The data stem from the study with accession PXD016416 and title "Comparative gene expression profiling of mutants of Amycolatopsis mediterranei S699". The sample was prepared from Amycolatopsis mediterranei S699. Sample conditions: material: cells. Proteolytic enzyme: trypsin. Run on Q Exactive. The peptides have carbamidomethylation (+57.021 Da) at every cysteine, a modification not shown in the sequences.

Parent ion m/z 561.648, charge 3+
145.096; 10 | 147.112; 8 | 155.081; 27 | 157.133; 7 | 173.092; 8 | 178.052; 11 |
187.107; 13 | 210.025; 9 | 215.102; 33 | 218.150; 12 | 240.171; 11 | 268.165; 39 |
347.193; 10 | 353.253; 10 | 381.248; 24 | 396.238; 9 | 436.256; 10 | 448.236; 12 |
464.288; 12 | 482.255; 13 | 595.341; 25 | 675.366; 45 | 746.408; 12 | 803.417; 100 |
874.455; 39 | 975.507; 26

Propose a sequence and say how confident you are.
VDLPGILTAGAINTEAK - confident, 99%

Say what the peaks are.
147.112: y1
218.150: y2
347.193: y3
448.236: y4
675.366: y6
746.408: y7
803.417: y8
874.455: y9
975.507: y10
215.102: b2
482.255: b5
595.341: b6
187.107: a2
145.096: internal-TA-CO
155.081: internal-PG
173.092: internal-TA
268.165: internal-LPG
381.248: internal-LPGI

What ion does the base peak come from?
Peak m/z 803.417 -> y8: the last 8 residues (GAINTEAK), charge 1+.

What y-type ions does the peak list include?
y1, y2, y3, y4, y6, y7, y8, y9 and y10.

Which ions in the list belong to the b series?
b2, b5 and b6.

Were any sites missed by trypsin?
Missed cleavages: none.